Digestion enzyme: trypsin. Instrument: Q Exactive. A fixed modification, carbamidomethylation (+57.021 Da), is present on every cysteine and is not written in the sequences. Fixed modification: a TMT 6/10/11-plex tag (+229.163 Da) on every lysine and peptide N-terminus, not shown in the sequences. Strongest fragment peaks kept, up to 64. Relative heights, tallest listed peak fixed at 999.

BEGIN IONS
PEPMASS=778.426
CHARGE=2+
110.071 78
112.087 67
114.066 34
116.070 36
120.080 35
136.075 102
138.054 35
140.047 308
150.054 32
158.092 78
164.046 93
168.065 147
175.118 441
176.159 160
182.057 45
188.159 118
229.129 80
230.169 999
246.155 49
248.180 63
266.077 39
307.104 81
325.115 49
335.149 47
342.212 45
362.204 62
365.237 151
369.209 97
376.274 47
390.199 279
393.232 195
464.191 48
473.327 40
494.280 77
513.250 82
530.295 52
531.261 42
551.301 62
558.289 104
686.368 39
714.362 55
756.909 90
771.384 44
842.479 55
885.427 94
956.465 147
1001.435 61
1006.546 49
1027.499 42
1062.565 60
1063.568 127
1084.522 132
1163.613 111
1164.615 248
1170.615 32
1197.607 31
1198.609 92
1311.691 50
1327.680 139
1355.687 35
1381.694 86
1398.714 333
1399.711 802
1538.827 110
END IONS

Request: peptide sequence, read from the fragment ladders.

Precursor (2+) at m/z 778.426: neutral mass 1554.837 Da.

Stepping through the y ions from the C-terminus, beginning from water plus a proton (19.018):
y1 175.118: +156.100 = R
y2 246.155: +71.037 = A
y? 842.479: +596.324 = residues left unassigned
y? 1062.565: +220.086 = maybe G + Y; order not shown
y? 1163.613: +101.048 = T
Final y -> MH+: 392.23 = Y with the terminal +229.16

Start at 1.007 (a proton) and follow the b series from the N-terminus:
b1 393.232: +392.225 = Y with the terminal +229.16
b2 494.280: +101.048 = T
b3 551.301: +57.021 = G
b4 714.362: +163.061 = Y
b5 771.384: +57.022 = G
b6 885.427: +114.043 = N
b7 956.465: +71.038 = A
b8 1027.499: +71.034 = A
b9 1084.522: +57.023 = G
b10 1197.607: +113.085 = L/I
Whole peptide (MH+, less water) minus the last b ion: 340.23 = residues left unassigned

Between the cleavages of b 1197.607 and y 246.155, by the precursor mass: 113.09 = L/I

Peptide match YTGYGNAAGLLAR; calc. mass 1554.836 Da. The masses do not tell L from I, so that choice is not read from the ladders.

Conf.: 99%
Peak assignments:
175.12,y1 +R
246.16,y2 +A
842.48,y9
1062.57,y11 +GY
1163.61,y12 +T
393.23,b1 +Y
494.28,b2 +T
551.30,b3 +G
714.36,b4 +Y
771.38,b5 +G
885.43,b6 +N
956.47,b7 +A
1027.50,b8 +A
1084.52,b9 +G
1197.61,b10 +L
158.09,y1-NH3
229.13,y2-NH3
342.21,y3-NH3
365.24,a1
686.37,a4
112.09,immonium R-NH3
136.08,immonium Y
230.17,cleaved tag